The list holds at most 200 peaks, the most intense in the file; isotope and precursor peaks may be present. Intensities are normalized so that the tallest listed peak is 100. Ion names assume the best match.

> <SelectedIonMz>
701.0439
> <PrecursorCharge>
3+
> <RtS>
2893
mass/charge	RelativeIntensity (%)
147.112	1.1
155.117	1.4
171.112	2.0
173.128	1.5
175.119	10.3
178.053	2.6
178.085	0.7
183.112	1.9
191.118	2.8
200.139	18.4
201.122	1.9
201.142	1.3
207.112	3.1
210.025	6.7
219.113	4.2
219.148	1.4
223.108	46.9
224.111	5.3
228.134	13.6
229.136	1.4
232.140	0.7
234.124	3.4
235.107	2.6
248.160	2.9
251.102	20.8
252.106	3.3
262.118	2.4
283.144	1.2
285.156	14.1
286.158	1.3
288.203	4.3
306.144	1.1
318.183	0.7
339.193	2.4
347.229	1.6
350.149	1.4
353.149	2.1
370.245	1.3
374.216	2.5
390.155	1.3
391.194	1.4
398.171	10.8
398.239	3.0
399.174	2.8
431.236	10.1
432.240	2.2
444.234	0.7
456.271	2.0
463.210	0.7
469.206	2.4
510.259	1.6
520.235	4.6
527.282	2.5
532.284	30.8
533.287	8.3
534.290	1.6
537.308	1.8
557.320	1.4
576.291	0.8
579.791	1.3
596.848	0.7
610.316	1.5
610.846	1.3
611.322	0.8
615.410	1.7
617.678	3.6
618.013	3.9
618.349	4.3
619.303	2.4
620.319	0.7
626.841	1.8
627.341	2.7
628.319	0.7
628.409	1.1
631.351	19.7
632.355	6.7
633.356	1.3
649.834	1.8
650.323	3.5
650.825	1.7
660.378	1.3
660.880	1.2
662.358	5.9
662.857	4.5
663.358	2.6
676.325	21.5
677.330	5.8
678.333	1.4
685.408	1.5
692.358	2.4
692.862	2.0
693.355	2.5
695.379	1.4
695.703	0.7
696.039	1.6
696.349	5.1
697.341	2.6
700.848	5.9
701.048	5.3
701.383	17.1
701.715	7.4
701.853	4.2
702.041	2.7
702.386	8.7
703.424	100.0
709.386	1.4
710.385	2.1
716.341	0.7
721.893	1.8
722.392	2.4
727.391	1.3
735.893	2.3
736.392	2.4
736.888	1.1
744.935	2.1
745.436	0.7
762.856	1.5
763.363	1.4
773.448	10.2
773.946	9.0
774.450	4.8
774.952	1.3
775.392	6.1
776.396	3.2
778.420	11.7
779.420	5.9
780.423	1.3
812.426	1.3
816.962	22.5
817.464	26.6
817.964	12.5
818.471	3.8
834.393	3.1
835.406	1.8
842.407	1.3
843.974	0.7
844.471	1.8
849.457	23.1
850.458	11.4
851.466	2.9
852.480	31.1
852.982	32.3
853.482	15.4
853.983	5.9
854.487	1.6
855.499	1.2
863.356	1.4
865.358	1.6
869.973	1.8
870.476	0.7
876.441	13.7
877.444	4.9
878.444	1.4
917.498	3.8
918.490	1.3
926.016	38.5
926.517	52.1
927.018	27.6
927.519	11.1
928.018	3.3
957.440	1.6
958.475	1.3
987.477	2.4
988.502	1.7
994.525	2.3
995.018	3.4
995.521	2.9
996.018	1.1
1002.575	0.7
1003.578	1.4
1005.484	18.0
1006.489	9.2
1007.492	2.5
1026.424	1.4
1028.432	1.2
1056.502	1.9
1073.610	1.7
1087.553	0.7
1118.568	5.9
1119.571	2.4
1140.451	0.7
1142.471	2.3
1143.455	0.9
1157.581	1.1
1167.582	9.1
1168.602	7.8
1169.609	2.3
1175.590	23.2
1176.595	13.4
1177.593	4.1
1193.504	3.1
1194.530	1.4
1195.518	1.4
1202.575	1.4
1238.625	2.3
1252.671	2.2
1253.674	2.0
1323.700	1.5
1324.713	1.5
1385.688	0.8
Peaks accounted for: no ion series assigned
Top hit: unknown
Observed mass: 2100.110 Da

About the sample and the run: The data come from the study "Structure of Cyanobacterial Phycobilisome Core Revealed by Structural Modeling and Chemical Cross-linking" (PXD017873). Sample species: Synechocystis sp. PCC 6803 substr. GT-S. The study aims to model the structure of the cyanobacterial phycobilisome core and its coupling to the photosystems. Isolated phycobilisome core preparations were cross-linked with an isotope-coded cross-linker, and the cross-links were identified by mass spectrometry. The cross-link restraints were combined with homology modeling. Experimental condition: treatment: BS3 chemical cross-linking. enzyme=trypsin. The spectra were recorded on Q Exactive HF.